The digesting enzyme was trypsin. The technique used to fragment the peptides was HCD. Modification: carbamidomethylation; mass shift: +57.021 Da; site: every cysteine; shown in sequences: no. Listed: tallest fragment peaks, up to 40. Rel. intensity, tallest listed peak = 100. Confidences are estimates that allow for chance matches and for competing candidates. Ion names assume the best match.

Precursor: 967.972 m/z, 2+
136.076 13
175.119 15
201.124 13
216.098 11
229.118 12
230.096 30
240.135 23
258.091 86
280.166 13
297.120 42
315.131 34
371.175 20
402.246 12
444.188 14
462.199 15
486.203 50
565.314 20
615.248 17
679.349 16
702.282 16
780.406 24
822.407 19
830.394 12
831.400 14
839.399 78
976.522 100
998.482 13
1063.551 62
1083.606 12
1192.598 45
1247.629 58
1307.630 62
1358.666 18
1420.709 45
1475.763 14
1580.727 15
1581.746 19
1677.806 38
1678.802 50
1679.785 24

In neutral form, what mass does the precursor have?
Using (m/z − 1.00728) × 2, the mass is 1933.929 Da.

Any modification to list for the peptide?
The answer is no.

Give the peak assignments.
- 136.076: Y immonium
- 175.119: y1
- 201.124: int(TV)
- 216.098: int(TN)
- 229.118: int(LD)
- 230.096: int(PC-CO)
- 240.135: b3-H2O
- 258.091: int(PC)
- 371.175: int(PCL)
- 402.246: y3
- 486.203: int(PCLD)
- 565.314: y4
- 615.248: int(PCLDE)
- 679.349: y5
- 702.282: int(PCLDES)
- 780.406: y6
- 830.394: y14-H2O(2+)
- 839.399: y14(2+)
- 976.522: y8
- 1063.551: y9
- 1192.598: y10
- 1307.630: y11
- 1420.709: y12
- 1580.727: y13
- 1677.806: y14
- 1678.802: y14 iso1

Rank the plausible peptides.
GTVPCLDESPVTNYLNR - confident